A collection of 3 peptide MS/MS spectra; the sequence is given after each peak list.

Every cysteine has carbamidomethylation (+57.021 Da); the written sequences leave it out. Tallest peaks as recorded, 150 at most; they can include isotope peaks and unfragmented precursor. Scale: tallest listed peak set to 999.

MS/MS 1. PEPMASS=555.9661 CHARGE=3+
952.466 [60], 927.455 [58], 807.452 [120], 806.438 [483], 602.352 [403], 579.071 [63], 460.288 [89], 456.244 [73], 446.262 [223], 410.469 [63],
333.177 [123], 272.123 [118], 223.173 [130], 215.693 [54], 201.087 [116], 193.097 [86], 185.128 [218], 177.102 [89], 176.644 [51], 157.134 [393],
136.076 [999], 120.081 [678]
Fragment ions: y3 +GEK 333.18, y4 +L 446.26, y6 +GV 602.35, y8 +GF 806.44, b2 +AL 185.13, b5 +AEA 456.24, y9-NH3 952.47, a2 157.13, AE internal 201.09, AEA internal 272.12, immonium F 120.08, immonium Y 136.08
Potential peptides: {"ALAEALAGYGFGVLGEK": 0.90}
Calculated monoisotopic mass: 1664.8774 Da | Backbone bonds with an ion: 6 of 16 | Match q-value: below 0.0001 | Measured neutral mass: 1664.876 Da

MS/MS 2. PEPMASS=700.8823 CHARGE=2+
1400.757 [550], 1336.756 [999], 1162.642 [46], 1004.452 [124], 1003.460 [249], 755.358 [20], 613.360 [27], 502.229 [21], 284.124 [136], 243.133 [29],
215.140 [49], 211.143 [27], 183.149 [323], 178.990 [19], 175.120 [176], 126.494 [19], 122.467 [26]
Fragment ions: y1 +R 175.12, y5 613.36, b2 +LE 243.13, b10-CH4SO 1162.64, a2 215.14, precursor 1400.76
Potential peptides: {"LEELM[+15.9949]RPIVER": 0.90}
Calculated monoisotopic mass: 1399.7493 Da | Backbone bonds with an ion: 3 of 10 | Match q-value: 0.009 | Measured neutral mass: 1399.750 Da

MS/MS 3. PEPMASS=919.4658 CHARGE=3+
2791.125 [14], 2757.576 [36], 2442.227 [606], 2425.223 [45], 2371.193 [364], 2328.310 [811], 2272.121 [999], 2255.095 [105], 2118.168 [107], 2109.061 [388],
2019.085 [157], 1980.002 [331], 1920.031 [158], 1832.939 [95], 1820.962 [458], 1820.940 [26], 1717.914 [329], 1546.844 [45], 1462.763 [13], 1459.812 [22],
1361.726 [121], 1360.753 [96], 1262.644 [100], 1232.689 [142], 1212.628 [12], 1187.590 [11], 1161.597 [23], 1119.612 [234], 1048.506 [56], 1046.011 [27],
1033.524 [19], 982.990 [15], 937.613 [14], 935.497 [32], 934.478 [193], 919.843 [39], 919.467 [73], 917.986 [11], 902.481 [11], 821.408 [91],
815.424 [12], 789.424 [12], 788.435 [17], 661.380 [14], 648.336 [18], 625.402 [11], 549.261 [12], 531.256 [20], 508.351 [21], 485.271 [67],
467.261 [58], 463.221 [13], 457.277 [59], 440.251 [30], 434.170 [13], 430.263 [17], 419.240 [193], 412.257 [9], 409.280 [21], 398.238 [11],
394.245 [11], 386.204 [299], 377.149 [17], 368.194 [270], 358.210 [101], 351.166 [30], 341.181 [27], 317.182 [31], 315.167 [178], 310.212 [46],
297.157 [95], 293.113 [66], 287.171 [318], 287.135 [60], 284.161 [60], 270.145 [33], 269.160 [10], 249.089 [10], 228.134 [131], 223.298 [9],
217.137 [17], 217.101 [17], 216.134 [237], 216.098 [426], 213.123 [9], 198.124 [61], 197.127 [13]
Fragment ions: y3 +PFR 419.24, y5 +NK 661.38, y6 +C 821.41, y9 +GKL 1119.61, y10 +L 1232.69, y11 +Q 1360.75, y12 +V 1459.81, y13 +S 1546.84, y15 +GN 1717.91, y16 +D 1832.94, y17 +F 1980.00, y18 +E 2109.06, y19 +Y 2272.12, y20 +V 2371.19, y21 +A 2442.23, b3 +SAG 216.10, b4 +V 315.17, b5 +A 386.20, b6 +V 485.27, b7 +Y 648.34, b20 2+ 1048.51, y19-NH3 2255.10, y21-NH3 2425.22, y22-NH3 2+ 1262.64, b4-H2O 297.16, b5-H2O 368.19, b6-H2O 467.26, a4 287.17, a5 358.21, a6 457.28, precursor 3+ 919.47, VQ internal 228.13, YE internal 293.11, VQLG internal 398.24, FDGN internal 434.17, AVYE internal 463.22, b3 isotope 217.10
Potential peptides: {"SAGVAVYEFDGNSVQLGKLCNKPFR": 0.99}
Calculated monoisotopic mass: 2755.3752 Da | Backbone bonds with an ion: 16 of 24 | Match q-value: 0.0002 | Measured neutral mass: 2755.376 Da

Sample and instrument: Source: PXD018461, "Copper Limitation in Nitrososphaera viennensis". The sample was prepared from Nitrososphaera viennensis EN76. Digestion: trypsin. The instrument was Q Exactive Plus. Where isotope peaks gave a fragment's charge, it was converted to its singly charged m/z.